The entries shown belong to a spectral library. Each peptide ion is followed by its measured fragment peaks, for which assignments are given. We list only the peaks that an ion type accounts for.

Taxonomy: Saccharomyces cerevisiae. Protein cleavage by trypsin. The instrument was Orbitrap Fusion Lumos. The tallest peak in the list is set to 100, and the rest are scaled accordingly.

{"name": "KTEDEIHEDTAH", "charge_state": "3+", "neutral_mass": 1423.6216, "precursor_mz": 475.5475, "msms": [[110.071, 65, "imm(H)"], [156.077, 100, "y1"], [203.102, 6, "int. TE-CO"], [227.113, 6, "y2"], [231.096, 9, "int. TE"], [245.076, 7, "int. ED"], [328.161, 10, "y3"], [346.124, 6, "int. TED"], [355.148, 34, "y6²⁺"], [411.689, 12, "y7²⁺"], [443.188, 13, "y4"], [467.207, 6, "y8-H2O²⁺"], [469.545, 7, "precursor-H2O³⁺"], [469.872, 30, "precursor-NH3³⁺"], [533.726, 11, "y9²⁺"], [540.728, 10, "b9-NH3²⁺"], [549.241, 9, "b9²⁺"], [554.220, 21, "y5-H2O"], [572.230, 40, "y5"], [586.236, 10, "b5-NH3"], [589.242, 13, "y10-H2O²⁺"], [590.759, 7, "b10-H2O²⁺"], [591.259, 9, "b10-H2O²⁺ iso1"], [598.247, 15, "y10²⁺"], [603.260, 7, "b5"], [626.276, 7, "b11-H2O²⁺"], [639.766, 13, "y11-H2O²⁺"], [648.770, 46, "y11²⁺"], [688.347, 6, "a6"], [699.322, 6, "b6-NH3"], [709.289, 40, "y6"], [716.343, 16, "b6"], [822.373, 10, "y7"], [1066.446, 11, "y9"]]}
Estimated confidence: 99%

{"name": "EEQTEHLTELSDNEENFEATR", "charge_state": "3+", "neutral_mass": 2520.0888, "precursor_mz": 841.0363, "msms": [[175.119, 14, "y1"], [230.077, 7, "int. DN"], [231.097, 18, "a2"], [241.082, 14, "b2-H2O"], [244.093, 10, "int. NE"], [251.149, 6, "int. HL"], [259.092, 9, "b2"], [276.166, 15, "y2"], [347.203, 37, "y3"], [369.140, 10, "b3-H2O"], [470.186, 7, "b4-H2O"], [476.246, 43, "y4"], [481.239, 7, "int. TEHL"], [540.238, 5, "b9-H2O²⁺"], [623.314, 41, "y5"], [720.333, 9, "y6-NH3"], [726.303, 5, "a6"], [736.291, 13, "b6-H2O"], [737.357, 100, "y6"], [754.300, 14, "b6"], [828.355, 5, "b14²⁺"], [848.388, 14, "y7-H2O"], [849.375, 28, "b7-H2O"], [866.400, 96, "y7"], [950.421, 28, "b8-H2O"], [952.935, 6, "y16²⁺"], [968.427, 21, "b8"], [977.432, 17, "y8-H2O"], [995.441, 43, "y8"], [1079.463, 58, "b9-H2O"], [1092.460, 15, "y9-NH3"], [1097.472, 56, "b9"], [1109.484, 39, "y9"], [1123.495, 5, "y19-NH3²⁺"], [1192.549, 21, "b10-H2O"], [1207.482, 15, "y10-NH3"], [1210.557, 30, "b10"], [1224.512, 32, "y10"], [1279.574, 8, "b11-H2O"], [1294.518, 17, "y11-NH3"], [1297.586, 7, "b11"], [1311.541, 33, "y11"], [1394.611, 6, "b12-H2O"], [1412.618, 10, "b12"], [1526.652, 5, "b13"]]}
Estimated confidence: 99%